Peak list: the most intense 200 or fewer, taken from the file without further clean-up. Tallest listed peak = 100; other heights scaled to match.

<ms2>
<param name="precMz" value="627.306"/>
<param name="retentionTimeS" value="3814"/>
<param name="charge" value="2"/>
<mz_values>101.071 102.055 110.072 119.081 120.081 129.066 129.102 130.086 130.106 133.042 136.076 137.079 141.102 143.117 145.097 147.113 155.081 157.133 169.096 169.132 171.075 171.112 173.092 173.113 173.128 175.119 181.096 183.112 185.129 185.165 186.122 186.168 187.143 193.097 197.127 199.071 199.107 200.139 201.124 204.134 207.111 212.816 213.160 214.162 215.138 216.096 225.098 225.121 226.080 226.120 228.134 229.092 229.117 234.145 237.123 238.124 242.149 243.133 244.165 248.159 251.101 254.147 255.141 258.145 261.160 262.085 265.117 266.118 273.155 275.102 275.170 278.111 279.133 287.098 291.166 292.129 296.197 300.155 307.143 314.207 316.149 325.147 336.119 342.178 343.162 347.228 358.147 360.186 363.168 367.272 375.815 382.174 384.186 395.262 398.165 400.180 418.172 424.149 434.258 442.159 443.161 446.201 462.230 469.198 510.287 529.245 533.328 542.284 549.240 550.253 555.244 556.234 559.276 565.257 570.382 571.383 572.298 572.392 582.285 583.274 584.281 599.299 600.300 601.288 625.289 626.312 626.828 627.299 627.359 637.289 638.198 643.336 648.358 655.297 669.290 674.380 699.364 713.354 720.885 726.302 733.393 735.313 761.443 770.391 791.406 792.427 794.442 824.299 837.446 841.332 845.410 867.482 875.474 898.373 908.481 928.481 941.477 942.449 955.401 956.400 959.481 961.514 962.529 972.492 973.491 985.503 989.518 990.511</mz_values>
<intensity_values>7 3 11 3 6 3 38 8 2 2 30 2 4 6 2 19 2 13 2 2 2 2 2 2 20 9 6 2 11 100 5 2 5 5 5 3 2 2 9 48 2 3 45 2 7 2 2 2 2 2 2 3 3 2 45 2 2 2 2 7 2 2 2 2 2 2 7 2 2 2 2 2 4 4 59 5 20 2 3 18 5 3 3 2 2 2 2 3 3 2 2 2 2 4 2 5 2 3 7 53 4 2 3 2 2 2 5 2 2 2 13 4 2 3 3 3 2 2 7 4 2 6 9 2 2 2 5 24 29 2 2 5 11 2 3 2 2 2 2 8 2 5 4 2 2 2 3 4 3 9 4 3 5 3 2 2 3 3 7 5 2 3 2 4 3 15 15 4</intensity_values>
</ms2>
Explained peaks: 129.102 y(1)-18 | 130.086 y(1)-17 | 130.106 y(1)-18 iso1 | 147.113 y(1) | 173.128 int TV-28 | 183.112 int TV-18 | 185.165 a(2) | 186.122 y(2)-18 | 186.168 a(2) iso1 | 187.143 int IT-28 | 197.127 int IT-18 | 200.139 int NI-28 | 201.124 int TV | 204.134 y(2) | 213.160 b(2) | 214.162 b(2) iso1 | 215.138 int IT | 228.134 int NI | 273.155 y(3)-18 | 287.098 int DGN | 291.166 y(3) | 296.197 b(3)-18 | 314.207 b(3) | 316.149 int TVD | 395.262 b(4)-18 | 400.180 int DGNI | 424.149 y(4)-18 | 442.159 y(4) | 443.161 y(4) iso1 | 510.287 b(5)-18 | 555.244 y(5) | 669.290 y(6) | 699.364 b(7) | 726.302 y(7) | 794.442 b(8)-18 | 824.299 y(8)-17 | 841.332 y(8)
Interpretation: VITVDGNIC[Trioxidation]SGK (high, 90%)
Elemental formula: C50H88N14O21S; Monoisotopic mass: 1252.5969 Da; Intensity explained: 49%; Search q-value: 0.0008; Protein match: NADH dehydrogenase [ubiquinone] 1 alpha subcomplex subunit 10, mitochondrial (Ndufa10, Q99LC3); Position in protein: 59-70; Protein's organism: Mus musculus

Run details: The origin of the sample is Mus musculus. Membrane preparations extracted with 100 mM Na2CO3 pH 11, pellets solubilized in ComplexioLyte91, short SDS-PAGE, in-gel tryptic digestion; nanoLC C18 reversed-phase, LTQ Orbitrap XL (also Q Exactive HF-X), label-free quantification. Recorded for this sample: genotype: wild type; material: bladder; extract: integral membrane fraction (carbonate-extracted); time: adult. Digestion was done with trypsin.